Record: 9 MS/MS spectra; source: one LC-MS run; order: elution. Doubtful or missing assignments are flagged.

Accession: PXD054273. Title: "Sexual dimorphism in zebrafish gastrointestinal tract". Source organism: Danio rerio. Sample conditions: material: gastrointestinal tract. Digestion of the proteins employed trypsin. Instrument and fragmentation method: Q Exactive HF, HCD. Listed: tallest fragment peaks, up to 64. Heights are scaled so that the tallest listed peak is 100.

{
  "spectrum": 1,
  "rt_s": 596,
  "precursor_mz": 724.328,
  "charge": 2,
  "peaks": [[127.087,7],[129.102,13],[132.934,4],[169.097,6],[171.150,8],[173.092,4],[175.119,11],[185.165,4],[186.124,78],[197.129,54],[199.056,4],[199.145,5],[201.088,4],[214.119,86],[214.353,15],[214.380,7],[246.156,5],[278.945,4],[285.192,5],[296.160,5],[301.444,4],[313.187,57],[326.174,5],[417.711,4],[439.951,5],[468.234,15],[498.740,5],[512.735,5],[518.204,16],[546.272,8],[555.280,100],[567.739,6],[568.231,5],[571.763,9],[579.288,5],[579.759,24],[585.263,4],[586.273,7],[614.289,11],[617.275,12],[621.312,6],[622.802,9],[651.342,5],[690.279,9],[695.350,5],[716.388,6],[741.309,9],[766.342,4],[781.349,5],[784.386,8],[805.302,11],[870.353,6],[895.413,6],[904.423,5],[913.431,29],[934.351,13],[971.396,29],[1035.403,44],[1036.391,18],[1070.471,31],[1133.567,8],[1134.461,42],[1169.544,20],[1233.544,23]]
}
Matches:
1. NVVVTEDM(ox)C(cam)HAR picked at isotope +1 (99%)
Chemical formula: C57H95N19O21S2
Assignments: 171.150 (int(VV-CO)) | 175.119 (y1) | 186.124 (a2) | 199.145 (int(VV)) | 214.119 (b2) | 246.156 (y2) | 285.192 (a3) | 296.160 (b3-NH3) | 313.187 (b3) | 518.204 (y8^2+) | 567.739 (y9^2+) | 617.275 (y10^2+) | 690.279 (y5) | 741.309 (y6-CH4SO) | 805.302 (y6) | 870.353 (y7-CH4SO) | 904.423 (b8) | 934.351 (y7) | 971.396 (y8-CH4SO) | 1035.403 (y8) | 1070.471 (y9-CH4SO) | 1134.461 (y9) | 1169.544 (y10-CH4SO) | 1233.544 (y10)

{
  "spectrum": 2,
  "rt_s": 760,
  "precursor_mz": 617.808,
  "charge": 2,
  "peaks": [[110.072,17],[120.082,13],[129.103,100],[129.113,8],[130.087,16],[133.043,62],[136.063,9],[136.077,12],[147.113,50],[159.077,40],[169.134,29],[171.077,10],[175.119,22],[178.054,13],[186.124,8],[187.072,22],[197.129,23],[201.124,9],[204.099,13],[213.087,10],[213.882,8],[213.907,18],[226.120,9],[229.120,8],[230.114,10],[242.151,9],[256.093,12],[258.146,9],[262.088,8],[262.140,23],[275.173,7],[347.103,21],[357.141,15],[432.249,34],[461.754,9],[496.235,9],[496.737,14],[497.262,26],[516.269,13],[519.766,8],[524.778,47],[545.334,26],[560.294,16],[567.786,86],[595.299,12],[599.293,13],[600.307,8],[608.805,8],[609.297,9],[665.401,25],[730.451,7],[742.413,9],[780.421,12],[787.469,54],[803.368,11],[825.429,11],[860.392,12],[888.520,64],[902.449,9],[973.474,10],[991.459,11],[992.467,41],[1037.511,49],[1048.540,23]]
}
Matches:
1. DAC(cam)TGK(cam)IGLDK (90%)
Chemical formula: C50H87N15O19S
Assignments: 129.103 (y1-H2O) | 130.087 (y1-NH3) | 133.043 (immonium C(cam)) | 147.113 (y1) | 159.077 (a2) | 187.072 (b2) | 262.140 (y2) | 347.103 (b3) | 432.249 (y4) | 516.269 (y9-NH3^2+) | 524.778 (y9^2+) | 545.334 (y5) | 560.294 (y10^2+) | 608.805 (parent-H2O^2+) | 609.297 (parent-NH3^2+) | 730.451 (y6) | 787.469 (y7) | 803.368 (b7) | 860.392 (b8) | 888.520 (y8) | 973.474 (b9) | 1048.540 (y9)

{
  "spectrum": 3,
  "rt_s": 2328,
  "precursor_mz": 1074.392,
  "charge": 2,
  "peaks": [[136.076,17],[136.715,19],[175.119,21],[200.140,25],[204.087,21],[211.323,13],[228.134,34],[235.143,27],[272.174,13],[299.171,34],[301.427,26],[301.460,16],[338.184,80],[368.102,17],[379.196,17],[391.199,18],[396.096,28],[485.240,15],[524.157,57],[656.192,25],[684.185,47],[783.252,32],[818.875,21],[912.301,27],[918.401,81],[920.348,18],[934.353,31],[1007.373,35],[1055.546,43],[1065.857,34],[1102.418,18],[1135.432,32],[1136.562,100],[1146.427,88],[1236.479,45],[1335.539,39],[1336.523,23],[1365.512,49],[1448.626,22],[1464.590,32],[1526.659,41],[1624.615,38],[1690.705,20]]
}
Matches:
1. C(pyrocam)DHQC(cam)VETQSC(cam)C(cam)FDYR (70%)
Assignments: 136.076 (immonium Y) | 175.119 (y1) | 338.184 (y2) | 368.102 (a3) | 396.096 (b3) | 524.157 (b4) | 656.192 (a5) | 684.185 (b5) | 783.252 (b6) | 912.301 (b7) | 920.348 (y6) | 1007.373 (y7) | 1065.857 (parent-NH3^2+) | 1135.432 (y8) | 1236.479 (y9) | 1365.512 (y10) | 1464.590 (y11) | 1624.615 (y12)

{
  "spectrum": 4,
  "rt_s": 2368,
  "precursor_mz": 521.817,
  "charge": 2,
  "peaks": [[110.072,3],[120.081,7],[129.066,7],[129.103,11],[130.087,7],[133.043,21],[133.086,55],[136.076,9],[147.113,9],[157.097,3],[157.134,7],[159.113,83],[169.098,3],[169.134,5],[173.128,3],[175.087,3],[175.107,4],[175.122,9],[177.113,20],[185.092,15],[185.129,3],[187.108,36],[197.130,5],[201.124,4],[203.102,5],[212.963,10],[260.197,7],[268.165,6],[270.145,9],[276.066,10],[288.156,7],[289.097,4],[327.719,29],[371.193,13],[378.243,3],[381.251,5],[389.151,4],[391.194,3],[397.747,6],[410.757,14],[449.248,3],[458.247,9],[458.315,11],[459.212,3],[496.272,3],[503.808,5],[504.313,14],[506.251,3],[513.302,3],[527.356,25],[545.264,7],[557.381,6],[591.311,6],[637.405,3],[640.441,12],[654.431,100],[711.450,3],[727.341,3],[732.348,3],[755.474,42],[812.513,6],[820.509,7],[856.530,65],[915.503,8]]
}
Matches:
1. SVTTPVGIIR (99%)
Chemical formula: C46H83N13O14
Assignments: 129.103 (int(VG-CO)) | 157.097 (int(VG)) | 159.113 (a2) | 169.098 (b2-H2O) | 169.134 (int(PV-CO)) | 173.128 (int(VT-CO)) | 175.107 (int(TT-CO)) | 185.092 (int(TT-H2O)) | 187.108 (b2) | 197.130 (int(PV)) | 201.124 (int(VT)) | 203.102 (int(TT)) | 270.145 (b3-H2O) | 288.156 (b3) | 327.719 (y6^2+) | 371.193 (b4-H2O) | 378.243 (y7^2+) | 513.302 (parent-NH3^2+) | 557.381 (y5) | 637.405 (y6-NH3) | 654.431 (y6) | 755.474 (y7) | 856.530 (y8)

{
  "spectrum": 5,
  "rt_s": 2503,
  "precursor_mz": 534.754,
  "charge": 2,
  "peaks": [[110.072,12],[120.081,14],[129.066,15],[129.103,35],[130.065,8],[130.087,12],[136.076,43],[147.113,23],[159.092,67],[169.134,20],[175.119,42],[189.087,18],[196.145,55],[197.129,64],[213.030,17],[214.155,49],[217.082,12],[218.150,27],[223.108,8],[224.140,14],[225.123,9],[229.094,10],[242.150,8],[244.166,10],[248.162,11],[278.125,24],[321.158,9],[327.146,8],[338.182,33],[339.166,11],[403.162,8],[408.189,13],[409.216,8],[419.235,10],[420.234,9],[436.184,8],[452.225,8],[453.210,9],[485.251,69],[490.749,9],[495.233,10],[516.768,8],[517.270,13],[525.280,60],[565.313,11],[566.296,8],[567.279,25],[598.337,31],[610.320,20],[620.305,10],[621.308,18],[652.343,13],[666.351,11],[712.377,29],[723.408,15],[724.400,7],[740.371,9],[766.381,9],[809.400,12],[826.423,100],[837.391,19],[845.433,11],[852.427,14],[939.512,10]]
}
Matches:
1. SEWVGFDTK (75%)
Assignments: 120.081 (immonium F) | 129.103 (y1-H2O) | 130.087 (y1-NH3) | 147.113 (y1) | 159.092 (immonium W) | 189.087 (a2) | 217.082 (b2) | 248.162 (y2) | 403.162 (b3) | 567.279 (y5) | 666.351 (y6) | 852.427 (y7)

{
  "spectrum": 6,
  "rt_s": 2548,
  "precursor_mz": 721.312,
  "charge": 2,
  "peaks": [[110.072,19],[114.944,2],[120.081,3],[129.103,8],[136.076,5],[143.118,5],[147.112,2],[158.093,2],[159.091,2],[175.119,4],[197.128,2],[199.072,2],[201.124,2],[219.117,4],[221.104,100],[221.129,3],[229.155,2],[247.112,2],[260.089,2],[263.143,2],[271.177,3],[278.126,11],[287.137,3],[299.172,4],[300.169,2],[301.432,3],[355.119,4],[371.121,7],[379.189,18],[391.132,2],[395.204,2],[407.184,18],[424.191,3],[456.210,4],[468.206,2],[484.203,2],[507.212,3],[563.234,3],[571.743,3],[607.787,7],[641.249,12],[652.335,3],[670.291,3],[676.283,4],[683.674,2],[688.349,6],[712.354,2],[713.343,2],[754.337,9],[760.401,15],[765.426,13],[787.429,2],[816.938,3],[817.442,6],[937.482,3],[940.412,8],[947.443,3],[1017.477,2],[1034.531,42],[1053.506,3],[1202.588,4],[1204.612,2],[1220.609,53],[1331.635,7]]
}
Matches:
1. ESGDLWIGC(cam)HPNG (50%)
2. ESGDLWLGC(cam)HPNG (50%)
Leucine and isoleucine cannot be told apart here.
Assignments (top candidate): 110.072 (immonium H) | 159.091 (immonium W) | 199.072 (b2-H2O) | 287.137 (y3) | 371.121 (b4-H2O) | 424.191 (y4) | 484.203 (b5-H2O) | 641.249 (y6) | 670.291 (b6-H2O) | 754.337 (y7) | 940.412 (y8) | 1053.506 (y9)

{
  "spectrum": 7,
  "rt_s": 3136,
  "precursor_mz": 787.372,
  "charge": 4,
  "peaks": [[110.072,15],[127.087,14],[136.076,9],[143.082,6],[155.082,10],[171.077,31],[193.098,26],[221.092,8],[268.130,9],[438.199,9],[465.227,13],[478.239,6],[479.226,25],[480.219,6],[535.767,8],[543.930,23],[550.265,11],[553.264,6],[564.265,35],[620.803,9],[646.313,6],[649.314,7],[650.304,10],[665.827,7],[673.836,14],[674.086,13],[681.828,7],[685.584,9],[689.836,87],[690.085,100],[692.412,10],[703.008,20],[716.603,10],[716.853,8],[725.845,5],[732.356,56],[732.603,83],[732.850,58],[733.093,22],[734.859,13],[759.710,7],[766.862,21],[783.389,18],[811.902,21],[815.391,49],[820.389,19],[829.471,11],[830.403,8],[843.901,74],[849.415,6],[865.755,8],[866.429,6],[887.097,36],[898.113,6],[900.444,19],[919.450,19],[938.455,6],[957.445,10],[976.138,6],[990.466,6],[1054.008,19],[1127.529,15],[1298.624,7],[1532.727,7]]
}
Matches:
1. GYP(ox)GPP(ox)GPDGIP(ox)GHIGPP(ox)GPSSM(ox)DHGFLVTR (50%)
Assignments: 110.072 (immonium H) | 136.076 (immonium Y) | 193.098 (a2) | 221.092 (b2) | 268.130 (int(P(ox)GP)) | 438.199 (int(P(ox)GPP(ox)G)) | 478.239 (int(P(ox)GHIG)) | 543.930 (y15^3+) | 553.264 (int(P(ox)GPDGI)) | 646.313 (y18^3+) | 681.828 (y12^2+) | 692.412 (y6) | 703.008 (y20^3+) | 732.356 (y29^4+) | 732.603 (y29^4+ isotope) | 732.850 (y29^4+ 2nd isotope) | 759.710 (y22^3+) | 766.862 (y14^2+) | 783.389 (y15-CH4SO^2+) | 811.902 (y16-CH4SO^2+) | 815.391 (y15^2+) | 829.471 (y7) | 830.403 (y24^3+) | 843.901 (y16^2+) | 849.415 (y25^3+) | 887.097 (y26^3+) | 900.444 (y17^2+) | 919.450 (y27^3+) | 938.455 (y28^3+) | 976.138 (y29^3+) | 1054.008 (y20^2+) | 1532.727 (y14)

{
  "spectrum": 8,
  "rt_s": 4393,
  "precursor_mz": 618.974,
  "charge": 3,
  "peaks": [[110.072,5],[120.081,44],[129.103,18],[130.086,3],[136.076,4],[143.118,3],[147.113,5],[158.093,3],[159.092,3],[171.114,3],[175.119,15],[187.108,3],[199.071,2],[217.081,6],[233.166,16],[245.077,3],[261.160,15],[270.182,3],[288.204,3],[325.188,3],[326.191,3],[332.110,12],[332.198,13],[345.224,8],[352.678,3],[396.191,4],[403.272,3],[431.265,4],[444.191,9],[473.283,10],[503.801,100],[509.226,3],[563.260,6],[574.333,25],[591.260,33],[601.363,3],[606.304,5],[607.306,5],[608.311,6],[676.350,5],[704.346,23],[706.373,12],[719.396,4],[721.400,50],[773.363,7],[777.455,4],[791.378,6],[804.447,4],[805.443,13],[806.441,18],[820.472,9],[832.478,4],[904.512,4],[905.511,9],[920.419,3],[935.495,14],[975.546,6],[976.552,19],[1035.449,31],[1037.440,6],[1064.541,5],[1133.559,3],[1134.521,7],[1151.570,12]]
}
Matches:
1. M(ox)LS(-h2o)NFLSEDVFTQGLR (85%)
Chemical formula: C82H127N21O26S
Assignments: 120.081 (immonium F) | 143.118 (int(GL-CO)) | 158.093 (y1-NH3) | 171.114 (int(GL)) | 175.119 (y1) | 199.071 (int(SE-H2O)) | 217.081 (int(SE)) | 233.166 (int(FL-CO)) | 245.077 (int(ED)) | 261.160 (int(FL)) | 288.204 (y2) | 332.110 (int(SED)) | 345.224 (y3) | 444.191 (b4) | 473.283 (y4) | 574.333 (y5) | 591.260 (b5) | 676.350 (a6) | 704.346 (b6) | 706.373 (y12^2+) | 721.400 (y6) | 773.363 (b7-H2O) | 791.378 (b7) | 820.472 (y7) | 920.419 (b8) | 935.495 (y8) | 1035.449 (b9) | 1064.541 (y9) | 1133.559 (y10-H2O) | 1134.521 (b10) | 1151.570 (y10)

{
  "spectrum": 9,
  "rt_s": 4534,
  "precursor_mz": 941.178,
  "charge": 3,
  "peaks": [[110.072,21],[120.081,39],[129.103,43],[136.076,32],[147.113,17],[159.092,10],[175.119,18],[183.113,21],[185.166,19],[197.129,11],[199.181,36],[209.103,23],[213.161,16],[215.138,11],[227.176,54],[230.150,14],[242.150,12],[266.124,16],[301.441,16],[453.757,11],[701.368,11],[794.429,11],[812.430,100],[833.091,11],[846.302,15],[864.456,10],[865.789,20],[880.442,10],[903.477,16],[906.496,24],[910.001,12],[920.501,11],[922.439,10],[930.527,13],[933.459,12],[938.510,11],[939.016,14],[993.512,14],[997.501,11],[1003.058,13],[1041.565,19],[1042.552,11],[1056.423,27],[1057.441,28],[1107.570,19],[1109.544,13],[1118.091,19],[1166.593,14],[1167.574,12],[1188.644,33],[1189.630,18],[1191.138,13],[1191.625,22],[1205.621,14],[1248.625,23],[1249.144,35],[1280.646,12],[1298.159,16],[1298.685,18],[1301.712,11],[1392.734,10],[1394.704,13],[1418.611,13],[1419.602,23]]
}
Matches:
1. ILVDFDDKGYLLQIFTKPVQDRPT (90%)
Chemical formula: C131H205N31O38
Assignments: 120.081 (immonium F) | 136.076 (immonium Y) | 199.181 (a2) | 227.176 (b2) | 794.429 (y7-H2O) | 812.430 (y7) | 865.789 (y22^3+) | 903.477 (y23^3+) | 910.001 (y15^2+) | 938.510 (y16^2+) | 939.016 (y16^2+ isotope) | 1041.565 (y9) | 1166.593 (b10) | 1188.644 (y10) | 1191.138 (y20^2+) | 1248.625 (y21^2+) | 1298.159 (y22^2+) | 1301.712 (y11) | 1392.734 (b12)